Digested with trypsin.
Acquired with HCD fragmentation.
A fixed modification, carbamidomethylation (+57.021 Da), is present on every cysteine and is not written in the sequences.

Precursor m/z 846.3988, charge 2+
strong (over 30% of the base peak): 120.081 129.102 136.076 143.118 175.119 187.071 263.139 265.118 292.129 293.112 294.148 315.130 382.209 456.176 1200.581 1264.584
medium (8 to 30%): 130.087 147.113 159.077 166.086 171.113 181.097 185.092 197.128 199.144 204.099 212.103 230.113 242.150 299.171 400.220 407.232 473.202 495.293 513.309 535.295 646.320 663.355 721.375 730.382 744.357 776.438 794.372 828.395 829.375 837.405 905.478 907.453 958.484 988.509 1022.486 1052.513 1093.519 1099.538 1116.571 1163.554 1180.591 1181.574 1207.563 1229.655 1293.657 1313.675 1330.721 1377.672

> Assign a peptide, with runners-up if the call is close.
DAQLGNADIEM[+15.9949]TLER
Confidence: 99%

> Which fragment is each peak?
[(159.077, "a2"), (175.119, "y1"), (187.071, "b2"), (299.171, "internal-QLG"), (315.130, "b3"), (400.220, "y3-NH3"), (744.357, "y13-H2O++"), (794.372, "y6"), (907.453, "y7"), (958.484, "y8-CH4SO"), (1022.486, "y8"), (1093.519, "y9"), (1200.581, "y11-CH4SO"), (1207.563, "y10"), (1264.584, "y11"), (1313.675, "y12-CH4SO"), (1377.672, "y12")]

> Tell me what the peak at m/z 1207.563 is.
m/z 1207.563 is identified as y10, representing the last 10 residues (NADIEMTLER), charge 1+.